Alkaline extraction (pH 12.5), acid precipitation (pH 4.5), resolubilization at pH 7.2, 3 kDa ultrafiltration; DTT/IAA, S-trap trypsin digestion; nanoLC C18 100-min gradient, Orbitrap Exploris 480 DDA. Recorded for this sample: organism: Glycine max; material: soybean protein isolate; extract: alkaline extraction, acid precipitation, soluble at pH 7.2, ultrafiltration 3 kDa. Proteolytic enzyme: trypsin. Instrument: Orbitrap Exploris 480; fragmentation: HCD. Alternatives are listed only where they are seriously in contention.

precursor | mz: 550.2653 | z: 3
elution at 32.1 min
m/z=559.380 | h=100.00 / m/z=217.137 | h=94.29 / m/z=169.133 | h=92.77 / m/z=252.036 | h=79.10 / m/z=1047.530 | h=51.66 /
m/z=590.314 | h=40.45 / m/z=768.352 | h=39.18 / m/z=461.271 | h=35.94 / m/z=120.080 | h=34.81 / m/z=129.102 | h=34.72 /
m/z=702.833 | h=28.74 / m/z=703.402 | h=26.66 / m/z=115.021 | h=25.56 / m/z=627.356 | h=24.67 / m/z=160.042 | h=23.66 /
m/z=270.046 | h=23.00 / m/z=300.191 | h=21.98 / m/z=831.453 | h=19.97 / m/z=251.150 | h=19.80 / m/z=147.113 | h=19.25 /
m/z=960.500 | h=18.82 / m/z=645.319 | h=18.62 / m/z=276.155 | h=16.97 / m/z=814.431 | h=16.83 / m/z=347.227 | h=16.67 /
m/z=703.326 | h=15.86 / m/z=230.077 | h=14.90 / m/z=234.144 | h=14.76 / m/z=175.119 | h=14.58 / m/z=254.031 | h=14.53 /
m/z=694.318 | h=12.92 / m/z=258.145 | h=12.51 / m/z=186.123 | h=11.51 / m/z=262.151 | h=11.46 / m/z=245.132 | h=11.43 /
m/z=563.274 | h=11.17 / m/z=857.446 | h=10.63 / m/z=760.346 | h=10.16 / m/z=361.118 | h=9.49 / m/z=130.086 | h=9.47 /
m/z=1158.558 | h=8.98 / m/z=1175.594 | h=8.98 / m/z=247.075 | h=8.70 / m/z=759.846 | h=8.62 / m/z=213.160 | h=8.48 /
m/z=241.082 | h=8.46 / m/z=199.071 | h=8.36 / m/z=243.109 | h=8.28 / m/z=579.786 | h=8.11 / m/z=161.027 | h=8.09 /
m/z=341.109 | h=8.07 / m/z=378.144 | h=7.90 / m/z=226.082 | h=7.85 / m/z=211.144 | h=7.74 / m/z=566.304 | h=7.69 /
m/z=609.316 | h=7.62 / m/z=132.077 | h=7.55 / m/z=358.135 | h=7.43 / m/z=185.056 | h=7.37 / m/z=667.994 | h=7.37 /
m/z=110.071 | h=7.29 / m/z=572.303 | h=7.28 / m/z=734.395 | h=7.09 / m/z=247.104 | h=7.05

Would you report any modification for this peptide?
No, nothing to report.

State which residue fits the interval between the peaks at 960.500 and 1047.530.
The spacing of 87.030 matches serine (S), whose residue mass is 87.032.

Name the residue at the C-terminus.
That is lysine (K).

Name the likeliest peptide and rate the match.
IMDNQSEQLEGKEK 99%

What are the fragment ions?
y1 at 147.113; y2 at 276.155; y4 at 461.271; y5 at 590.314; y6 at 703.402; y7 at 831.453; y8 at 960.500; y9 at 1047.530; y10 at 1175.594; y11^2 at 645.319; y12^2 at 702.833; y13^2 at 768.352; b2 at 245.132; y1-H2O at 129.102; y1-NH3 at 130.086; y2-H2O at 258.145; y5-H2O at 572.303; y7-NH3 at 814.431; y10-NH3 at 1158.558; y10-NH3^2 at 579.786; y12-NH3^2 at 694.318; y13-NH3^2 at 759.846; a2 at 217.137; internal DNQ at 358.135; internal MDN at 361.118; y13-NH3^2+i at 760.346

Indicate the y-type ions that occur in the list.
y1, y2, y4, y5, y6, y7, y8, y9, y10, y11, y12 and y13.

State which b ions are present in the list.
b2.